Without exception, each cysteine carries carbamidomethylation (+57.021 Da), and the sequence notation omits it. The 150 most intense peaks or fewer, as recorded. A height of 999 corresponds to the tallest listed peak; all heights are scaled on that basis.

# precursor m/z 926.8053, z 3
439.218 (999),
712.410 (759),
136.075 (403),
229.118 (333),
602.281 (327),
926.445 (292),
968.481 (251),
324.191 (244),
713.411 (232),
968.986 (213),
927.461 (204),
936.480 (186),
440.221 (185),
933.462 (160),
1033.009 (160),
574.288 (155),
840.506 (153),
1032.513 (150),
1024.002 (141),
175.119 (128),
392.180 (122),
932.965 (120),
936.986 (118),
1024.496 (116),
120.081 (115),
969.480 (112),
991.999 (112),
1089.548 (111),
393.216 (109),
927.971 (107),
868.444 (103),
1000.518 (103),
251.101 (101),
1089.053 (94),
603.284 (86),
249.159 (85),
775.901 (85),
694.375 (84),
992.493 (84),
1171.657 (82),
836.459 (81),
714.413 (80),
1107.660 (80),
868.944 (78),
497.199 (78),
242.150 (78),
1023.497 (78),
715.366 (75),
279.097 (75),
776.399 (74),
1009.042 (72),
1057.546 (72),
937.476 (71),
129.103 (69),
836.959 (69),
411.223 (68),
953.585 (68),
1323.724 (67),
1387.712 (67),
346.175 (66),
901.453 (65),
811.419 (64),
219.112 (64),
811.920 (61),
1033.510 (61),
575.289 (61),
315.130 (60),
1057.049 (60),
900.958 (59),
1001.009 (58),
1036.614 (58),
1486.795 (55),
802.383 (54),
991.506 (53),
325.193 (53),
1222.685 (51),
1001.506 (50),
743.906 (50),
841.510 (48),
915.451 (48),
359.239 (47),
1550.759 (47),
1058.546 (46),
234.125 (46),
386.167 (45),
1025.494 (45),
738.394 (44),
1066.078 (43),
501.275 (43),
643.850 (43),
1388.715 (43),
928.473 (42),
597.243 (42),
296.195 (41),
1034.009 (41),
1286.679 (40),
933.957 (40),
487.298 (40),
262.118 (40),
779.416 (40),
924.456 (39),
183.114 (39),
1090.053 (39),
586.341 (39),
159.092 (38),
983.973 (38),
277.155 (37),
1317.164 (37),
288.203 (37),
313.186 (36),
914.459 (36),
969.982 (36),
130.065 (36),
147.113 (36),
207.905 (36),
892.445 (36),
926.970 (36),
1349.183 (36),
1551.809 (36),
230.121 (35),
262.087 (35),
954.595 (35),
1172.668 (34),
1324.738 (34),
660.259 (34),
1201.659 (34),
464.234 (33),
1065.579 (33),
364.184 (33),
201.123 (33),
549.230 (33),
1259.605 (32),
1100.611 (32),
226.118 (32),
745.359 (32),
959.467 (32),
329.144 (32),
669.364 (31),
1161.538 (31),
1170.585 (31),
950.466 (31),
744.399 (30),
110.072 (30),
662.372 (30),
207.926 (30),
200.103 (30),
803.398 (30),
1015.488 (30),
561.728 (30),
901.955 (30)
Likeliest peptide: [Gln->pyro-Glu]-QVLDYLQAENAYTDAM[Oxidation]LKPQQALR
Certainty: probable
Modifications: cyclisation to pyroglutamate on the N-terminus and oxidation on M16; Elemental formula: C122H192N32O40S; Calculated monoisotopic mass: 2777.3694 Da; Mass error: +8.9 ppm; Bonds covered: 20 of 23; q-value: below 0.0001; Observed mass: 2777.394 Da; Order taken from the database: Q1-L3, P19-Q20
Explained peaks: 175.119 y1, 288.203 y2, 359.239 y3, 487.298 y4, 712.410 y6, 840.506 y7, 953.585 y8, 1100.611 y9, 1171.657 y10, 1286.679 y11, 643.850 y11++, 694.375 y12++, 775.901 y13++, 811.419 y14++, 868.444 y15++, 932.965 y16++, 968.481 y17++, 1032.513 y18++, 1089.053 y19++, 1170.585 y20++, 324.191 b3, 439.218 b4, 602.281 b5, 715.366 b6, 914.459 b8, 1107.660 y10-CH4SO, 1222.685 y11-CH4SO, 662.372 y12-CH4SO++, 1486.795 y13-CH4SO, 743.906 y13-CH4SO++, 900.958 y16-CH4SO++, 924.456 y16-NH3++, 936.480 y17-CH4SO++, 959.467 y17-H2O++, 1000.518 y18-CH4SO++, 1023.497 y18-H2O++, 1024.002 y18-NH3++, 1057.049 y19-CH4SO++, 183.114 a2, 296.195 a3, 411.223 a4, 574.288 a5, 200.103 int QA, 201.123 int LD-CO, 226.118 int PQ, 229.118 int LD, 242.150 int LQ, 249.159 int YL-CO, 251.101 int DY-CO, 277.155 int YL, 279.097 int DY, 313.186 int LQA, 315.130 int AEN, 329.144 int QAE, 386.167 int AENA, 392.180 int LDY, 136.075 imm Y, 230.121 int LD isotope, 325.193 b3 isotope, 440.221 b4 isotope, 575.289 a5 isotope, 603.284 b5 isotope, 713.411 y6 isotope, 714.413 y6 2nd isotope, 776.399 y13++ isotope, 811.920 y14++ isotope, 841.510 y7 isotope, 868.944 y15++ isotope, 901.453 y16-CH4SO++ isotope, 901.955 y16-CH4SO++ 2nd isotope, 933.462 y16++ isotope, 933.957 y16++ 2nd isotope, 936.986 y17-CH4SO++ isotope, 954.595 y8 isotope, 968.986 y17++ isotope, 969.480 y17++ 2nd isotope, 969.982 y17++ 3rd isotope, 1024.496 y18-NH3++ isotope, 1033.009 y18++ isotope, 1033.510 y18++ 2nd isotope, 1034.009 y18++ 3rd isotope, 1057.546 y19-CH4SO++ isotope, 1089.548 y19++ isotope, 1090.053 y19++ 2nd isotope, 1172.668 y10 isotope

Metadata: Proteolysis: trypsin. Fragment spectra were generated by HCD and measured on Q Exactive.